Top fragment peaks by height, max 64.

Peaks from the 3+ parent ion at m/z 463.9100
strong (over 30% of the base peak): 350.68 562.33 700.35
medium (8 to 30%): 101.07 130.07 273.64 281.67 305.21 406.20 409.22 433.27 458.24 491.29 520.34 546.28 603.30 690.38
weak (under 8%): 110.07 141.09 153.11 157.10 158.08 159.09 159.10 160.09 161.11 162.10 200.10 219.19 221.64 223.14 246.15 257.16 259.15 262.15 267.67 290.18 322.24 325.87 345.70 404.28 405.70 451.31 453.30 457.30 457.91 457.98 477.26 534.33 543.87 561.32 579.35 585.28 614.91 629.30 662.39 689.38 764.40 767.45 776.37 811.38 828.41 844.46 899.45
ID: [+304.2054]-WAQPGHFSR (confidence 0.90)
Modified residues: an iTRAQ 8-plex tag on the N-terminus
Elemental formula: C57[13C]7H92N19[15N]O15
Monoisotopic mass: 1388.7256 Da
Intensity explained: 70%
Bonds covered: 7 of 8
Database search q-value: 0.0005
Stretches of unproven order: S8-R9
Fragment ions: 101.07 (imm. Q), 110.07 (imm. H), 159.09 (imm. W), 200.10 (int(AQ)), 262.15 (y2), 273.64 (y4²⁺), 350.68 (y6²⁺), 405.70 (y7-H2O²⁺), 406.20 (y7-NH3²⁺), 409.22 (y3), 457.91 (prec-H2O³⁺), 458.24 (prec-NH3³⁺), 491.29 (b1), 534.33 (a2), 546.28 (y4), 562.33 (b2), 603.30 (y5), 662.39 (a3), 690.38 (b3), 700.35 (y6), 811.38 (y7-NH3), 828.41 (y7), 844.46 (b5), 899.45 (y8)

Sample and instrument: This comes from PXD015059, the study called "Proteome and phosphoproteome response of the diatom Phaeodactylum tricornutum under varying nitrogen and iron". The sample was sourced from Phaeodactylum tricornutum. Experimental condition: material: cells. The protease used was trypsin. The instrument in this experiment was LTQ Orbitrap Velos.